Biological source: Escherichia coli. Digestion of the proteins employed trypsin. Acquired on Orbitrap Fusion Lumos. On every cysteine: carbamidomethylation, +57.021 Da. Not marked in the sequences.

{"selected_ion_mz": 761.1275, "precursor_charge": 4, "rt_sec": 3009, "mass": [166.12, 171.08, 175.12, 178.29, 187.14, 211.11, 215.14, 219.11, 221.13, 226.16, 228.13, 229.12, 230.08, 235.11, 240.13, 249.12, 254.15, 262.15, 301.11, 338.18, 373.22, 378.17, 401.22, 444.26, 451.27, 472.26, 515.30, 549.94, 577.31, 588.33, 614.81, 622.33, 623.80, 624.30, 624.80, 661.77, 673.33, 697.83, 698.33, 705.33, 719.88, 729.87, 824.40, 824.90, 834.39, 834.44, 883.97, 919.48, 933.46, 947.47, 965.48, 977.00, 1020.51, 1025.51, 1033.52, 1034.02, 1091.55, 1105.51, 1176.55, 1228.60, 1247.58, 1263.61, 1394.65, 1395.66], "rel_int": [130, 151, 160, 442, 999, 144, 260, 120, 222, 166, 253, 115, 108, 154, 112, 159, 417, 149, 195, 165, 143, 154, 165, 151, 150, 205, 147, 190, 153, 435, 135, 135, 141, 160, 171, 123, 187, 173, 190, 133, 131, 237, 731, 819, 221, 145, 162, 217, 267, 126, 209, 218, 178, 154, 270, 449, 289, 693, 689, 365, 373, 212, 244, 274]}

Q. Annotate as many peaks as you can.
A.
| m/z | ion |
|---|---|
| 175.12 | y1 |
| 211.11 | b2-NH3 |
| 228.13 | b2 |
| 254.15 | int(PGV) |
| 338.18 | y2 |
| 401.22 | int(PGVF) |
| 451.27 | y3 |
| 472.26 | int(PGVFA) |
| 549.94 | y15^3 |
| 588.33 | y4 |
| 622.33 | b6 |
| 624.30 | y11^2 |
| 624.80 | y11^2 M+1 |
| 697.83 | y12^2 |
| 698.33 | y12^2 M+1 |
| 824.40 | y15^2 |
| 824.90 | y15^2 M+1 |
| 834.39 | y6 |
| 933.46 | y7 |
| 947.47 | b10-H2O |
| 965.48 | b10 |
| 1105.51 | y9 |
| 1176.55 | y10 |
| 1247.58 | y11 |
| 1263.61 | b13-H2O |
| 1394.65 | y12 |
| 1395.66 | y12 M+1 |

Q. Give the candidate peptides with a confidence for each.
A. VQSGIHGNATQTSIPGVFAAGDVMDHIYR (prob. 0.99)

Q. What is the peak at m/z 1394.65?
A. The m/z 1394.65 peak is y12, meaning the last 12 residues (FAAGDVMDHIYR), charge 1+.